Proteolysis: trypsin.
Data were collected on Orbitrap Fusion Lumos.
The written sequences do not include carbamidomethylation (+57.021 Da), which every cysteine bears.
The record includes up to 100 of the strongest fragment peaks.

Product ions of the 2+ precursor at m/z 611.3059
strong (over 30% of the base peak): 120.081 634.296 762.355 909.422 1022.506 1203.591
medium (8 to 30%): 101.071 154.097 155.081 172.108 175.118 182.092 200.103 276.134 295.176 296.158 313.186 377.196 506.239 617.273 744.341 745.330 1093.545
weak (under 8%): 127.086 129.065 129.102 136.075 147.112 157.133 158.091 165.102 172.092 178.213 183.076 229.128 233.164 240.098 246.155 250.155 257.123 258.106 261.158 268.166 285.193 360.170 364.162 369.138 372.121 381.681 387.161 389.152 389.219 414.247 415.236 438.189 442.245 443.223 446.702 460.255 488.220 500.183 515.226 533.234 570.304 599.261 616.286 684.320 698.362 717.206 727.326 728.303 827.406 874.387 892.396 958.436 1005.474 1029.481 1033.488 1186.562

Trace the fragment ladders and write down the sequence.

Precursor at m/z 611.3059 and 2+, hence neutral mass 1220.597 Da.

The y series is read from the C-terminus and starts from water plus a proton (19.018):
y1 175.118: +156.100 = R
y2 246.155: +71.037 = A
y3 377.196: +131.041 = M
y4 506.239: +129.043 = E
y5 634.296: +128.057 = Q
y6 762.355: +128.059 = Q
y7 909.422: +147.067 = F
y8 1022.506: +113.084 = L/I
y9 1093.545: +71.039 = A
Beyond the last y ion, up to the whole peptide (MH+): 128.06 = Q

The b ions, taken from the N-terminus, build up from a proton (1.007):
b2 200.103: +199.096 = a gap, perhaps A + Q
b3 313.186: +113.083 = L/I
b4 460.255: +147.069 = F

Peptide matched to the spectrum: QALFQQEMAR, computed mass 1220.597 Da. The steps do not tell L from I, so the letters chosen there are not shown by the ladders.

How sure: 0.99
Ion assignments: 175.118 is y(1); 246.155 is y(2); 377.196 is y(3); 506.239 is y(4); 634.296 is y(5); 762.355 is y(6); 381.681 is y(6)++; 909.422 is y(7); 1022.506 is y(8); 1093.545 is y(9); 200.103 is b(2); 313.186 is b(3); 460.255 is b(4); 158.091 is y(1)-NH3; 229.128 is y(2)-NH3; 360.170 is y(3)-NH3; 616.286 is y(5)-H2O; 617.273 is y(5)-NH3; 744.341 is y(6)-H2O; 745.330 is y(6)-NH3; 892.396 is y(7)-NH3; 446.702 is y(7)-NH3++; 1005.474 is y(8)-NH3; 182.092 is b(2)-H2O; 183.076 is b(2)-NH3; 295.176 is b(3)-H2O; 296.158 is b(3)-NH3; 442.245 is b(4)-H2O; 443.223 is b(4)-NH3; 570.304 is b(5)-H2O; 698.362 is b(6)-H2O; 827.406 is b(7)-H2O; 958.436 is b(8)-H2O; 1029.481 is b(9)-H2O; 101.071 is a(1); 172.108 is a(2); 285.193 is a(3); 233.164 is LF-CO internal; 240.098 is QE-H2O internal; 257.123 is QQ internal; 258.106 is QE internal; 261.158 is LF internal; 276.134 is FQ internal; 389.219 is LFQ internal; 533.234 is FQQE internal; 120.081 is imm F